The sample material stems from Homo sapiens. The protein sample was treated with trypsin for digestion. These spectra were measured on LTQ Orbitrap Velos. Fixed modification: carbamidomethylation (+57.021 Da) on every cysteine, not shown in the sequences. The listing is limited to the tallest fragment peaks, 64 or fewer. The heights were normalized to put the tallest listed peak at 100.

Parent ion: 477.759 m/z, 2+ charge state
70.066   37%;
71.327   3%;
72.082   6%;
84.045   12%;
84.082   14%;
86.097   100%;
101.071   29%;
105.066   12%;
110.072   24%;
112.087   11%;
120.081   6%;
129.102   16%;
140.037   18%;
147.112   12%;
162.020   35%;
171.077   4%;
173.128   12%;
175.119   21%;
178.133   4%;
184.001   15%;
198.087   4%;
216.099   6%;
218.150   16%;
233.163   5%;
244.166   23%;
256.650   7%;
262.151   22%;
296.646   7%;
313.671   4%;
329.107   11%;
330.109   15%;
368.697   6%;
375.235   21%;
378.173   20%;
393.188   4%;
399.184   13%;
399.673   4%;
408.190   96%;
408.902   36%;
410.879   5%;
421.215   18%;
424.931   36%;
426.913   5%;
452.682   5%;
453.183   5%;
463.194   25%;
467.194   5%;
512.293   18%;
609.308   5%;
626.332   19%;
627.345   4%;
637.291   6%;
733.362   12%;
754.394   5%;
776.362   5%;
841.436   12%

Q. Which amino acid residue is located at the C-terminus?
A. Arginine, R.

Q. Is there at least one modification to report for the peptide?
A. No, none.

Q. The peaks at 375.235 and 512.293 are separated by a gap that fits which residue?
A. Observed difference: 137.058. Matching residue: histidine (H). Residue mass: 137.059.

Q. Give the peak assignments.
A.
y1 +R 175.119
y2 +S 262.151
y3 +I 375.235
y4 +H 512.293
y4++ 256.650
y5 +N 626.332
y5++ 313.671
y6 +Q 754.394
y7++ +S 421.215
y5-NH3 609.308
y6-H2O++ 368.697
a2 173.128
Q-NH3 immonium 84.045
L/I immonium 86.097
Q immonium 101.071
H immonium 110.072
R-NH3 immonium 112.087

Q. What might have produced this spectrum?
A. LSQNHISR
Probability correct: 0.99

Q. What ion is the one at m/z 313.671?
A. The peak at m/z 313.671 is the ion y5++, which here means the last 5 residues (NHISR), charge 2+.

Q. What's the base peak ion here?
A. The peak at m/z 86.097 is L/I immonium: the immonium ion of leucine or isoleucine.

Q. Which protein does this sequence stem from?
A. Prolargin (PRELP, P51888), residues 178 to 185.